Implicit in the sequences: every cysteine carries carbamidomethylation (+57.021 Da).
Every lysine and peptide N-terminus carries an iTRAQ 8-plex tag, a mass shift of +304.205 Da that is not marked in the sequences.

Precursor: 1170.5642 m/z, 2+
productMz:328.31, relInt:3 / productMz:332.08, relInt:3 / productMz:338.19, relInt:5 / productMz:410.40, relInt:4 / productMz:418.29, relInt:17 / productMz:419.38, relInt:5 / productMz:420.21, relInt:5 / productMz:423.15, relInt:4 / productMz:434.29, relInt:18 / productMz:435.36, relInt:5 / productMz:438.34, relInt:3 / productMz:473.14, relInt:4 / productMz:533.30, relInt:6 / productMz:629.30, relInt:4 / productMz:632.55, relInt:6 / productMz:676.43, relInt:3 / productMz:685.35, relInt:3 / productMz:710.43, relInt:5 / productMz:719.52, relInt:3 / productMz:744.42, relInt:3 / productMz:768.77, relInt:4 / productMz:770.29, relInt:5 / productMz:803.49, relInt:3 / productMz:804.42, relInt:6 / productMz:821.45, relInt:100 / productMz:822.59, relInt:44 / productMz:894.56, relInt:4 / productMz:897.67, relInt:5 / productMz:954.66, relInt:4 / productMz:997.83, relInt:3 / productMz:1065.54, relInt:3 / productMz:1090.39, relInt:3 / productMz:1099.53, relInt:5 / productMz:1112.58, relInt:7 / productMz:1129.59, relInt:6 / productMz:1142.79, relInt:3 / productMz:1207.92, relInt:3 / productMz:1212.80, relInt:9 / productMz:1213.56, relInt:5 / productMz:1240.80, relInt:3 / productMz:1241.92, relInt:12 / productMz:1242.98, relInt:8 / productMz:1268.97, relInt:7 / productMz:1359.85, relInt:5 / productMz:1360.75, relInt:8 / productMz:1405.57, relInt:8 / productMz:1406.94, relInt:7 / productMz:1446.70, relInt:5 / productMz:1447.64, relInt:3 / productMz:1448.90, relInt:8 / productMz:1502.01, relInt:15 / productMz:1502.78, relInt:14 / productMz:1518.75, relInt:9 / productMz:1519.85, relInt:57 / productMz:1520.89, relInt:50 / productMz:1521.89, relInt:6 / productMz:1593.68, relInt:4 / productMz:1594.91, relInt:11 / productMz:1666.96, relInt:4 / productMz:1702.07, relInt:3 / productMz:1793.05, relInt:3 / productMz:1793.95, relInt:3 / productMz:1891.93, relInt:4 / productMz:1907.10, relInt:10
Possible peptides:
  ENQAFSFLYDPNSQGYR (very strong, 99%)
Mods: only the fixed ones
Formula: C98[13C]7H150N27[15N]O33
Error: +0.6 ppm
Backbone bonds with an ion: 9 of 16
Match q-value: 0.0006
Protein: SURP and G-patch domain-containing protein 1 (Sugp1, Q68FU8)
Residues: 288-304
Precursor neutral mass: 2339.114 Da
Peak annotations: 821.45 -> y7; 1519.85 -> b10; 1520.89 -> b10 13C; 822.59 -> y7 13C; 434.29 -> b1; 1502.01 -> b10-H2O; 1241.92 -> b8; 1907.10 -> y16; 1212.80 -> y10; 1242.98 -> b8 13C; 804.42 -> y7-NH3; 338.19 -> y2; 435.36 -> b1 13C; 1099.53 -> y9; 1446.70 -> y12; 1359.85 -> y11; 894.56 -> b5; 1793.95 -> y15 13C; 676.43 -> b3; 1793.05 -> y15; 1447.64 -> y12 13C; 719.52 -> a4; 803.49 -> y7-H2O

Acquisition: Source species: Rattus rattus. Protease: trypsin. MS instrument: LTQ Orbitrap Velos | fragmentation: CID. Low-resolution MS/MS; allow 0.5 m/z on fragment masses.